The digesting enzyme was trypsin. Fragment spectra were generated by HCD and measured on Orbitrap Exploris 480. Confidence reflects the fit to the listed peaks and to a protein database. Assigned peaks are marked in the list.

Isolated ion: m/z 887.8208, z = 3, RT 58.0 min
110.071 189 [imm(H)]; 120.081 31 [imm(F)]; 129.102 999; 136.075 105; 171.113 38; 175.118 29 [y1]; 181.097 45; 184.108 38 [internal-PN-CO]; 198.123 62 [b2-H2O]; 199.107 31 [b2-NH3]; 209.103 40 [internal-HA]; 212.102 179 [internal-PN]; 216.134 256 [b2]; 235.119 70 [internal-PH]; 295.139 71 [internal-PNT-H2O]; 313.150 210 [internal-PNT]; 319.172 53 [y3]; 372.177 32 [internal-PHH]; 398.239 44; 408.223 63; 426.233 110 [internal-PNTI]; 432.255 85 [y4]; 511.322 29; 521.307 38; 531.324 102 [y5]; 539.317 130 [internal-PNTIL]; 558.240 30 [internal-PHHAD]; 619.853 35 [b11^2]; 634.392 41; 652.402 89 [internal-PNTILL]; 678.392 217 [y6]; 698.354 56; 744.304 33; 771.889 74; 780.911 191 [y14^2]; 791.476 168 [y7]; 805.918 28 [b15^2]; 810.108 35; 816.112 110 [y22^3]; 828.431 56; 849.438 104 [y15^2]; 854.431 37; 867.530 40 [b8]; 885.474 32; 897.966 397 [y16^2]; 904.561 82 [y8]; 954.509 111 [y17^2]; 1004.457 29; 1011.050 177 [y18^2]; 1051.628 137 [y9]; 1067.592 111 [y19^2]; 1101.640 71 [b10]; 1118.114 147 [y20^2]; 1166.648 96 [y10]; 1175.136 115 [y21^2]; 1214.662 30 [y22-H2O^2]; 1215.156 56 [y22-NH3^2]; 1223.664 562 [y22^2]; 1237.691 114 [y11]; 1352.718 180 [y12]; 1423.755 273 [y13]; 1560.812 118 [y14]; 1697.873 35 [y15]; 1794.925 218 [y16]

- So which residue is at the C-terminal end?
  R, that is, arginine.

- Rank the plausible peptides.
  SKPNTILLPHHADADFLLFVLSGR, 99%